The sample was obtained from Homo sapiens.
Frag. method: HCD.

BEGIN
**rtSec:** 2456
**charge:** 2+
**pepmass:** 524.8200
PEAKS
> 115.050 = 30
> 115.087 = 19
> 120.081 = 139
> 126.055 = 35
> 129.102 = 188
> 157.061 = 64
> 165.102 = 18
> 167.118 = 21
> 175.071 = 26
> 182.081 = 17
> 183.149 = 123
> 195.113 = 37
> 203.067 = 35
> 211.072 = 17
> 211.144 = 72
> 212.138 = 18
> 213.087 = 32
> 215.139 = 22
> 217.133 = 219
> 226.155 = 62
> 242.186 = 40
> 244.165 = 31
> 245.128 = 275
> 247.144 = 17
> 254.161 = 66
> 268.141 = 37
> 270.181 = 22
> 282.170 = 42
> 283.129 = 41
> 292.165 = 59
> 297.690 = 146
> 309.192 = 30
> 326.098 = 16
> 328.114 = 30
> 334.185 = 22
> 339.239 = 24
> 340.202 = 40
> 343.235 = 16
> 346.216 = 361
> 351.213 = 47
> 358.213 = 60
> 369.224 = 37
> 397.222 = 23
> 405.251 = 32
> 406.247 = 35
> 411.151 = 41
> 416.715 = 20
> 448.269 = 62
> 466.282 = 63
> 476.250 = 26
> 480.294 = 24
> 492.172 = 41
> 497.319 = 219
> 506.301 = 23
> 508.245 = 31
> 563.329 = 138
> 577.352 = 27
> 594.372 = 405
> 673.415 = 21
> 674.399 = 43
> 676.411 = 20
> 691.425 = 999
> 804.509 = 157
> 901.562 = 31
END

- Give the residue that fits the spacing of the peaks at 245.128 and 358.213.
  The spacing comes out at 113.085. That corresponds to leucine or isoleucine (L/I), residue mass 113.084.

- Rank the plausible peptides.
    FPLPPPRPK (confident, 99%)

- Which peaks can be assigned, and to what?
  - 244.165: y2
- 497.319: y4
- 594.372: y5
- 297.690: y5++
- 691.425: y6
- 346.216: y6++
- 804.509: y7
- 901.562: y8
- 245.128: b2
- 358.213: b3
- 129.102: y1-H2O
- 226.155: y2-H2O
- 480.294: y4-NH3
- 674.399: y6-NH3
- 340.202: b3-H2O
- 217.133: a2
- 167.118: internal PP-CO
- 183.149: internal PL-CO
- 195.113: internal PP
- 211.144: internal PL
- 254.161: internal PR
- 292.165: internal PPP
- 351.213: internal PPR
- 405.251: internal PLPP
- 448.269: internal PPPR
- 120.081: immonium F

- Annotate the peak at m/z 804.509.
  That's y7 at m/z 804.509, in other words the last 7 residues (LPPPRPK), charge 1+.